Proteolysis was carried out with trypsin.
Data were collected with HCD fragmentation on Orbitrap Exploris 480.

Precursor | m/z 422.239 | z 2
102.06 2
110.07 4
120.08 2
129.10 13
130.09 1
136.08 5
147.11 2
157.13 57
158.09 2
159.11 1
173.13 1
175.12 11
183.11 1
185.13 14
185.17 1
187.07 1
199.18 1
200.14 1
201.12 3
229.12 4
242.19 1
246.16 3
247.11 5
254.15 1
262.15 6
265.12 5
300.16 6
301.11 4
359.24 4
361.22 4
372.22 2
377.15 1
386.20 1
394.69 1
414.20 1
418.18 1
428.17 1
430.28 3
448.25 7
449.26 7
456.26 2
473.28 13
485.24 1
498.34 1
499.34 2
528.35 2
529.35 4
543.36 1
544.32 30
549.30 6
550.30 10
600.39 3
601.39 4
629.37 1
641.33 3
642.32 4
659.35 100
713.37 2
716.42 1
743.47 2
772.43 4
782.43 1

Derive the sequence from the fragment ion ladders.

The precursor at m/z 422.239 with charge 2+ has a neutral mass of 842.463 Da.

y series, read from the C-terminus, starting from water plus a proton (19.018):
y1 175.12: +156.10 = R
y2 246.16: +71.04 = A
y3 359.24: +113.08 = L/I
y4 473.28: +114.04 = N
y5 544.32: +71.04 = A
y6 659.35: +115.03 = D
y7 772.43: +113.08 = L/I
Interval from the last y ion to the full peptide (MH+): 71.04 = A

b-ion ladder, read starting at the N-terminus, from a single proton (1.007):
b2 185.13: +184.12 = a gap that could be A + L/I
b3 300.16: +115.03 = D
b5 485.24: +185.08 = a gap that could be A + N, or G + Q
From the last b ion up to MH+ less water: 340.22 = a gap of unknown composition

matched_peptide = ALDANLAR; calculated_mass = 842.461 Da. Note that the steps do not separate L from I.

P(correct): 99%
Ion assignments:
a2 157.13
y1-NH3 158.09
y1 175.12
b2 185.13
internal DA 187.07
internal LD-CO 201.12
internal LD 229.12
y2 246.16
b3 300.16
internal DAN 301.11
y3 359.24
internal LDAN 414.20
y4-NH3 456.26
y4 473.28
b5 485.24
y5 544.32
y6-H2O 641.33
y6-NH3 642.32
y6 659.35
y7 772.43